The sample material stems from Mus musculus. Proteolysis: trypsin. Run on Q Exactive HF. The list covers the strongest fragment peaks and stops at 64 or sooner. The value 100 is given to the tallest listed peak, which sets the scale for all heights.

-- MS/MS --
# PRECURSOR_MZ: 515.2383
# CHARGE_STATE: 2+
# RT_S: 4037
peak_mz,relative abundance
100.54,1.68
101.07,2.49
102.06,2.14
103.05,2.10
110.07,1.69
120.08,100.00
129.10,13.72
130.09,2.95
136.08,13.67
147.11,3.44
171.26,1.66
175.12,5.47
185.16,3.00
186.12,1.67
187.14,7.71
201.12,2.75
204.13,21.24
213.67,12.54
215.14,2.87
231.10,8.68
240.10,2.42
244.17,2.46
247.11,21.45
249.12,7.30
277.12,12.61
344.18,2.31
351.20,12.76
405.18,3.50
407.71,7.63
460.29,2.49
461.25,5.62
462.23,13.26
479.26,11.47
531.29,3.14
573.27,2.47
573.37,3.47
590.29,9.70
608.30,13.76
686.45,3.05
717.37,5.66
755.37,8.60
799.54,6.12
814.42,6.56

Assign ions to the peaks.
{"147.11": "y_1", "204.13": "y_2", "351.20": "y_3", "479.26": "y_4", "608.30": "y_5", "755.37": "y_6", "129.10": "y_1-H2O", "130.09": "y_1-NH3", "186.12": "y_2-H2O", "461.25": "y_4-H2O", "462.23": "y_4-NH3", "590.29": "y_5-H2O", "247.11": "a_2", "249.12": "int. FE-CO", "277.12": "int. FE", "405.18": "int. FEQ", "101.07": "immonium Q", "102.06": "immonium E", "120.08": "immonium F", "136.08": "immonium Y"}

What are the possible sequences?
1. (-17.03)-QYFEQFGK (confident, 99%)

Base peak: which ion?
At m/z 120.08: immonium F, corresponding to the immonium ion of phenylalanine.

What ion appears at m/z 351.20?
At m/z 351.20 the ion is y_3, which denotes the last 3 residues (FGK), charge 1+.

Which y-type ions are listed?
y1, y2, y3, y4, y5 and y6.

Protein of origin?
RNA-binding protein Musashi homolog 2 (Msi2, Q920Q6), residues 128 to 135; number of other genes with the same peptide: 1.